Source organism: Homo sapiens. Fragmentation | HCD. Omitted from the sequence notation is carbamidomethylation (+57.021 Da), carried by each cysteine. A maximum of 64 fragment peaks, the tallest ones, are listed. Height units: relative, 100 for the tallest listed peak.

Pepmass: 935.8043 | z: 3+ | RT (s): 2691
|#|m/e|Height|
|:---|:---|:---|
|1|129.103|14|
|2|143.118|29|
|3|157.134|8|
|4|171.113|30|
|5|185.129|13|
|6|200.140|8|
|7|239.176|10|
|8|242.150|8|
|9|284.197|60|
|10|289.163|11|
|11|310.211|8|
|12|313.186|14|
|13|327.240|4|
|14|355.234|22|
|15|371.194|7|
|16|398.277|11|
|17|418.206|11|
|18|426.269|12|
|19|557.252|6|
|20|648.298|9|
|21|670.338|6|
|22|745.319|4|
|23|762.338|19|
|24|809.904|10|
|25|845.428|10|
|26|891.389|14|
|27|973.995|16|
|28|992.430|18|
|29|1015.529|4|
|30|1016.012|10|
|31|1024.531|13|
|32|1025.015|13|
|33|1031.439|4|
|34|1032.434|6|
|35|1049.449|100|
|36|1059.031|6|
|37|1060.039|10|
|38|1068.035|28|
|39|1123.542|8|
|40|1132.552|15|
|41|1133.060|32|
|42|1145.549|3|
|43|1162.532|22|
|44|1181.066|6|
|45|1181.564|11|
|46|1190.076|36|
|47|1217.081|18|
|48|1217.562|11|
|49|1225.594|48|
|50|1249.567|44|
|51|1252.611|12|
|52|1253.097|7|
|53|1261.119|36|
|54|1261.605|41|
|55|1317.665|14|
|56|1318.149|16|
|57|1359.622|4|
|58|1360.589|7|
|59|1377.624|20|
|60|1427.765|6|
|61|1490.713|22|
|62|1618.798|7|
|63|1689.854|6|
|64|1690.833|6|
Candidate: GILAADESTGSIAKRLQSIGTENTEEN with an M+1 precursor
Match confidence: 0.90
Mods: none
Formula: C115H194N34O47
Share of listed intensity explained: 56%
Bond coverage: 11 of 26
Source protein: Fructose-bisphosphate aldolase A (ALDOA, P04075)
Location: 29-55
Organism: Homo sapiens
Stretches of unproven order: G1-I2, G10-I12, R15-N27
Fragment ions: y13 = 1490.713, y14 = 1618.798, y14++ = 809.904, y15 = 1689.854, y15++ = 845.428, y18++ = 973.995, y19++ = 1024.531, y20++ = 1068.035, y21++ = 1132.552, y22++ = 1190.076, y23++ = 1225.594, y24++ = 1261.119, y25++ = 1317.665, b2 = 171.113, b3 = 284.197, b4 = 355.234, b5 = 426.269, b7 = 670.338, y19-H2O++ = 1015.529, y19-NH3++ = 1016.012, y20-H2O++ = 1059.031, y21-H2O++ = 1123.542, y22-H2O++ = 1181.066, y22-NH3++ = 1181.564, y23-NH3++ = 1217.081, y24-NH3++ = 1252.611, a2 = 143.118, a4 = 327.240, a5 = 398.277, internal LA-CO = 157.134, internal LA = 185.129, internal AK = 200.140, internal LQ = 242.150, internal LAAD = 371.194, y21++ isotope = 1133.060